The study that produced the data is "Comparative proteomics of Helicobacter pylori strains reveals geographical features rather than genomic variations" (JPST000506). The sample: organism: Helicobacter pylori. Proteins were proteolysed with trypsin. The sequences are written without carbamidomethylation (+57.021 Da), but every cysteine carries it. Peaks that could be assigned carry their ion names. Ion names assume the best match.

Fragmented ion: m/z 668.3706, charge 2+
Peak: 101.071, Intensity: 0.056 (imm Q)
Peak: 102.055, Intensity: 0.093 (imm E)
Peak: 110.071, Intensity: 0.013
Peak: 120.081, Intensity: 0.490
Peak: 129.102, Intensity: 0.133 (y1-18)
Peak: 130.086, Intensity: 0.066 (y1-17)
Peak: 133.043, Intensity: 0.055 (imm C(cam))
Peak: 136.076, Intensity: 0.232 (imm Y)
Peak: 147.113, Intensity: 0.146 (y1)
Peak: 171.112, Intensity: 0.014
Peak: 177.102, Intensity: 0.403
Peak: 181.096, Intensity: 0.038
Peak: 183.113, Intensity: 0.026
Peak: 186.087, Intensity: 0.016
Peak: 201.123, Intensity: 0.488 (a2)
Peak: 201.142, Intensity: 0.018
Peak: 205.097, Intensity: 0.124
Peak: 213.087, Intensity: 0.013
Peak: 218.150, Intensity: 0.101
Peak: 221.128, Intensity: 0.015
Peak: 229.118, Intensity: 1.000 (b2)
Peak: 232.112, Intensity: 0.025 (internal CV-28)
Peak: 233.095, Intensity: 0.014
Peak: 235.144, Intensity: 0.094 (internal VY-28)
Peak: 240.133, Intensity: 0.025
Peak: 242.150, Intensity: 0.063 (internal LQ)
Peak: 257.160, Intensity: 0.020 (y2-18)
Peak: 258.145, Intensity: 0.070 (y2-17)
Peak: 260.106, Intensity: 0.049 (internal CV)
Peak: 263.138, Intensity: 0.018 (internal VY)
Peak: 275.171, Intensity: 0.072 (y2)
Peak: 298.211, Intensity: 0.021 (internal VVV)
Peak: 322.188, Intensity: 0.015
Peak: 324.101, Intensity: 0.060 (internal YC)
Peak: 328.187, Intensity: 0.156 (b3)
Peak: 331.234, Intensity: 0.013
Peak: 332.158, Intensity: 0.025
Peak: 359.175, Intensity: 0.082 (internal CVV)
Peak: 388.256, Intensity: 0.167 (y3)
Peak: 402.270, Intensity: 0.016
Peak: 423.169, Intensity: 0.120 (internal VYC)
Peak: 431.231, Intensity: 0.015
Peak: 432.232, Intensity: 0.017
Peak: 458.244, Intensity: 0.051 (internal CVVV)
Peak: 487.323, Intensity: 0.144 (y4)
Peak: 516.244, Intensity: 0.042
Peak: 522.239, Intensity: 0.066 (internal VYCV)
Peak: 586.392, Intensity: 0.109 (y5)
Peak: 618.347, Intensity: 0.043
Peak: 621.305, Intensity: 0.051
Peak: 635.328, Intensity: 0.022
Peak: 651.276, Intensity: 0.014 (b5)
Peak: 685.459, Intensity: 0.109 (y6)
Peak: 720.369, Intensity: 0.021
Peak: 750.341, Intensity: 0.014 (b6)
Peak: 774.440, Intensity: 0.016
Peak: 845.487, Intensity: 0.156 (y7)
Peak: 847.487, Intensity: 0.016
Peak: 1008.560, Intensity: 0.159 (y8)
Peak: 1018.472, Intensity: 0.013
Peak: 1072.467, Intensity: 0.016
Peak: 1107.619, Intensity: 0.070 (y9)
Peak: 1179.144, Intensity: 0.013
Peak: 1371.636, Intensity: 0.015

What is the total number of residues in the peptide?
Residue count: 11.

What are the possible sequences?
VEVYCVVVLQK 0.99